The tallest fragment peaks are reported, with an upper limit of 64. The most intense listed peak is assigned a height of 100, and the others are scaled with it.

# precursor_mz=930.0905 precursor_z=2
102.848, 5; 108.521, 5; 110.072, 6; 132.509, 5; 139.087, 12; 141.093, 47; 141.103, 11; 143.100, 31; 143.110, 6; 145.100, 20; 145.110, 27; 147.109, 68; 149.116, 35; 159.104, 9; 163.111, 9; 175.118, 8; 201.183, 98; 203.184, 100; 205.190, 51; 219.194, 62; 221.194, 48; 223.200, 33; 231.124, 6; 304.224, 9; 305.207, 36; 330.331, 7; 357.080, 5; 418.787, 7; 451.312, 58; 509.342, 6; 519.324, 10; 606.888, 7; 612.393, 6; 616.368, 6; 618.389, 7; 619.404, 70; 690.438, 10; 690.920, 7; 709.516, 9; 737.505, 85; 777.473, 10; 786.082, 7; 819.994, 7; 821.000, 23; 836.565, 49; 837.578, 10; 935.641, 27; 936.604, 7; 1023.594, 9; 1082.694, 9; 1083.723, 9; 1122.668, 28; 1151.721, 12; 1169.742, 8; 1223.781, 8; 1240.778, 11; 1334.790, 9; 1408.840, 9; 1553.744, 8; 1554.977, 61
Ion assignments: y1 = 451.312, y3 = 619.404, y4 = 690.438, y5 = 777.473, y7 = 1023.594, y8 = 1122.668, b1 = 737.505, b2 = 836.565, b3 = 935.641, b4 = 1082.694, b5 = 1169.742, b6 = 1240.778, b8 = 1408.840, b5-H2O = 1151.721, a1 = 709.516, whole tag = 305.207
Putative peptide: [iTRAQ8plex]-K[iTRAQ8plex]VVFSAPAK[iTRAQ8plex] (confidence 0.90)
Chemical formula: C66[13C]21H147N20[15N]3O20; Mass error: -7.7 ppm; Matched intensity: 32%; Cleavages seen: 7 of 8; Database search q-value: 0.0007

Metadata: The origin of the sample is Prorocentrum donghaiense. Digestion protease: trypsin. The measurements used Q Exactive as the mass spectrometer and HCD for fragmentation.